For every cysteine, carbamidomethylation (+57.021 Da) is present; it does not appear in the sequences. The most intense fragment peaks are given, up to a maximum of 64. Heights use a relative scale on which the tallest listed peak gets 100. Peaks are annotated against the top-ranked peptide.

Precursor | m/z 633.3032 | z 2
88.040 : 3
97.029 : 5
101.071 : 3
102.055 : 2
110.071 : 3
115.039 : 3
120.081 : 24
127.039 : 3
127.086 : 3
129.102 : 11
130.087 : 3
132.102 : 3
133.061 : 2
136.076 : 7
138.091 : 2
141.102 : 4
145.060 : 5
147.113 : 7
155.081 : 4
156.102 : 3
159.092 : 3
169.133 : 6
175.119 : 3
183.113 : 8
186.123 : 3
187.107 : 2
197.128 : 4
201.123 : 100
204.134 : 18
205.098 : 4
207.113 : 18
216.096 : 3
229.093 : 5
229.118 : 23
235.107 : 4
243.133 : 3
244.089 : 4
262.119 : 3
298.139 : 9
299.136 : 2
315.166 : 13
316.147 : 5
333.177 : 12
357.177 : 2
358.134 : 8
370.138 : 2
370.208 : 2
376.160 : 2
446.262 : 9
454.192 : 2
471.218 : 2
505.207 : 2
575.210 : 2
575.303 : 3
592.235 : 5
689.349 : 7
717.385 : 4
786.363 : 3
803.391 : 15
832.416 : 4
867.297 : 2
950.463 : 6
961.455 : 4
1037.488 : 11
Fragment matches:
88.040 → a1
102.055 → Imm-E
120.081 → Imm-F
129.102 → y1-18
130.087 → y1-17
147.113 → y1
186.123 → y2-18
187.107 → y2-17
201.123 → a2
204.134 → y2
207.113 → internal SF-28
229.093 → internal NN
229.118 → b2
235.107 → internal SF
243.133 → internal EI
262.119 → internal FN
298.139 → b3-18
315.166 → y3-18
316.147 → b3
333.177 → y3
357.177 → internal NEI
358.134 → internal NNE
376.160 → internal FNN
446.262 → y4
471.218 → internal NNEI
505.207 → internal FNNE
575.303 → y5
689.349 → y6
786.363 → y7-17
803.391 → y7
950.463 → y8
1037.488 → y9
Possible sequences:
  DLSFNNEIEGK (prob. 0.99)
PTMs: none
Calculated monoisotopic mass: 1264.5935 Da
Explained intensity: 75%
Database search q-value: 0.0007
From protein: Vacuolar protein sorting-associated protein 9, putative (PF3D7_0815800, Q8IAZ5)
Residues: 1269-1279
Protein's organism: Plasmodium falciparum
Stretches of unproven order: D1-L2

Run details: The biological source of the sample is Plasmodium falciparum 3D7. Interaction partners of the Plasmodium falciparum RING-box protein Rbx1 were identified by Myc-Trap immunoprecipitation from parasites episomally expressing myc-tagged PfRbx1. Wild type D10 parasites processed the same way served as the control, with three experiments each. The sample: treatment: Myc-Trap immunoprecipitation; extract: anti-Myc immunoprecipitate eluate. Digestion of the proteins employed trypsin. Instrument and fragmentation method: Q Exactive HF, HCD.